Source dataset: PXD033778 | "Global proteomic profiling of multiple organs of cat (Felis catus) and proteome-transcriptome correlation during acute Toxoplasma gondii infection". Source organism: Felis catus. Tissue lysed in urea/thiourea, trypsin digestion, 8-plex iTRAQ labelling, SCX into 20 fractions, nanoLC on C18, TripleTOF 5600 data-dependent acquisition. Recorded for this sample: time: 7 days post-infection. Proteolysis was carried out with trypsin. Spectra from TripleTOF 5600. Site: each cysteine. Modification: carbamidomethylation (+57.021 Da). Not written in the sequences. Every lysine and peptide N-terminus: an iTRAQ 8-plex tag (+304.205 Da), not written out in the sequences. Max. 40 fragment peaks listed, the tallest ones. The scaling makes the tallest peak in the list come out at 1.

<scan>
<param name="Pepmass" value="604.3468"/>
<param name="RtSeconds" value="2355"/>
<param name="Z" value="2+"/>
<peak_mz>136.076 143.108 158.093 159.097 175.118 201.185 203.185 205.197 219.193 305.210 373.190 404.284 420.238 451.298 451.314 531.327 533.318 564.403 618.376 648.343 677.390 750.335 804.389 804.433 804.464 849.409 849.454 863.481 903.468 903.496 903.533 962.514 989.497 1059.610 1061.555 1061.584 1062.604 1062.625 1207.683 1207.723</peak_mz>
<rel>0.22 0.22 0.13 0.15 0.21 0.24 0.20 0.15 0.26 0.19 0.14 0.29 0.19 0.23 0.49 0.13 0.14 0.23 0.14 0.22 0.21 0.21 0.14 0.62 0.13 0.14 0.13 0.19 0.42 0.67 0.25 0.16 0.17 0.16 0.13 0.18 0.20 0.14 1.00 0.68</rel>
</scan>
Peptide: VCLWIGR
Conf.: highly likely
Formula: C48[13C]7H90N15[15N]O12S | Calculated monoisotopic mass: 1206.6850 Da | Error: -4.9 ppm | Explained intensity: 16% | Cleavages seen: 4 of 6 | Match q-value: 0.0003 | Organism: Felis catus
Peak assignments: 804.433: y(6); 404.284: b(1); 677.390: b(3); 175.118: y(1); 863.481: b(4); 158.093: y(1)-NH3